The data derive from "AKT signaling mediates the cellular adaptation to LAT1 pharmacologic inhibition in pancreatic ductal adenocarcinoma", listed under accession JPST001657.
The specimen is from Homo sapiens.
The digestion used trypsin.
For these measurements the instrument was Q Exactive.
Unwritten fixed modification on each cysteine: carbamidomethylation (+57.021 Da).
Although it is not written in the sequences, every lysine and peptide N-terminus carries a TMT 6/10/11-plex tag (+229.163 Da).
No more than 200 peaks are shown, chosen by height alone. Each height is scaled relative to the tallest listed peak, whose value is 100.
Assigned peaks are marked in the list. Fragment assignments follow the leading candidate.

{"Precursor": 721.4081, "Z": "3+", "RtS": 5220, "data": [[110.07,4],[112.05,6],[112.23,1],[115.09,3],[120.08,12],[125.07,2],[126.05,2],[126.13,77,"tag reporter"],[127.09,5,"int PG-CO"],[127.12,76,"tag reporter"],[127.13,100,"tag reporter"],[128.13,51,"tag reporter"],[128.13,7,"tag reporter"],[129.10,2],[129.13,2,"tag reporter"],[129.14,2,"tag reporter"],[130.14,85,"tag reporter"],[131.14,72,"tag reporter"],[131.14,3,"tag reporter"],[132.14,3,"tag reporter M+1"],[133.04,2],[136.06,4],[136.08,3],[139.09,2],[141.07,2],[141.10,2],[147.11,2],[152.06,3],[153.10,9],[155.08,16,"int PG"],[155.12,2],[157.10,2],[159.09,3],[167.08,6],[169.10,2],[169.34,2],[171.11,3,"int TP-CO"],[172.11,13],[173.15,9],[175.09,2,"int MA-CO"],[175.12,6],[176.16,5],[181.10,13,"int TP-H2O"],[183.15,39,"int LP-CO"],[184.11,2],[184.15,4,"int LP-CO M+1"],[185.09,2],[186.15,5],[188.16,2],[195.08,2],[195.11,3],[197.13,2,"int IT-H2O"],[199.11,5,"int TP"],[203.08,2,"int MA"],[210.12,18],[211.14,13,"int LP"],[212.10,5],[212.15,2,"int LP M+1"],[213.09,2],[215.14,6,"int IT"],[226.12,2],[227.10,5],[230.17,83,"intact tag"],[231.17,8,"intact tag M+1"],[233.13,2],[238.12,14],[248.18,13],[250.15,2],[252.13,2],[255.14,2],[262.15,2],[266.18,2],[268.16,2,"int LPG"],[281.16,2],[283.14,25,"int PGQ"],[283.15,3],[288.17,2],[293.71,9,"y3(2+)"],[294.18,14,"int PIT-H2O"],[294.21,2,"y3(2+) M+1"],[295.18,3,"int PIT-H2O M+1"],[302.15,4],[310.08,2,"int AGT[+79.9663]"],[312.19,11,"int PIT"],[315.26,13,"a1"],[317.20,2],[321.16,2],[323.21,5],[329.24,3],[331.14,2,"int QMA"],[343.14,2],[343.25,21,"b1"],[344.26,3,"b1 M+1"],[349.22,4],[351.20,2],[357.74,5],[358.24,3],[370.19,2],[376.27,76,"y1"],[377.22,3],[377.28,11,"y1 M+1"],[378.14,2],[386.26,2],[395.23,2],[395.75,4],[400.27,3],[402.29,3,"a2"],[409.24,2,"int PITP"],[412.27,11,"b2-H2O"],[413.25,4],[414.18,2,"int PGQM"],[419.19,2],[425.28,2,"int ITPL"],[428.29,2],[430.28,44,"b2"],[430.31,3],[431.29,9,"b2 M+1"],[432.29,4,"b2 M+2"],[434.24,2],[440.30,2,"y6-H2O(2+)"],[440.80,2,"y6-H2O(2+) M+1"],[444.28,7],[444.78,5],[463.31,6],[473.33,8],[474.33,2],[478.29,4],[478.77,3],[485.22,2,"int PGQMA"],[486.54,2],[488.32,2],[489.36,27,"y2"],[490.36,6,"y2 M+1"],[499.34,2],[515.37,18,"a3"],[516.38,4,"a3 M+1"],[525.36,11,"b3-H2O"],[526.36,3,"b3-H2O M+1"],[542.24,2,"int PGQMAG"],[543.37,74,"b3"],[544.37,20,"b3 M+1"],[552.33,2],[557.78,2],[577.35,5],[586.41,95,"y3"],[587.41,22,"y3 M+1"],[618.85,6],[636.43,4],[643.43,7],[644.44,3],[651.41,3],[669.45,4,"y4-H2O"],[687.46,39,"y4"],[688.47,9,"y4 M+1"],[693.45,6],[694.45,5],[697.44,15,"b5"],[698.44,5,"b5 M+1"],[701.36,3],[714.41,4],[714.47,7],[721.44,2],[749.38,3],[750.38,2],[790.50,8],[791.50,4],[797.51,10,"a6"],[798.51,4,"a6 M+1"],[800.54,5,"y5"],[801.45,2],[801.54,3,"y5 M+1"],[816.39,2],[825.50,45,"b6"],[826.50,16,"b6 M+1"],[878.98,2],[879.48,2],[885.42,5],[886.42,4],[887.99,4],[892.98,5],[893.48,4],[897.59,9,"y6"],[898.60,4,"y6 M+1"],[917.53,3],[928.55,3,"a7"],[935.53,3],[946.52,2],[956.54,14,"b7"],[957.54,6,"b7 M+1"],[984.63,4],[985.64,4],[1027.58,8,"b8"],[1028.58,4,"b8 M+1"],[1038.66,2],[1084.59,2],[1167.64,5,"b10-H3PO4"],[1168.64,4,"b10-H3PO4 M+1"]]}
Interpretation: ISLPGQMAGT[+79.9663]PITPLK, confident, 99%
Modified residues: phosphorylation on T10; Elemental formula: C89[13C]8H167N20[15N]2O28PS; Error: +1.7 ppm; Matched intensity: 77%; From protein: Golgi reassembly-stacking protein 2 (GORASP2, Q9H8Y8); Species: Homo sapiens; Precursor neutral mass: 2161.202 Da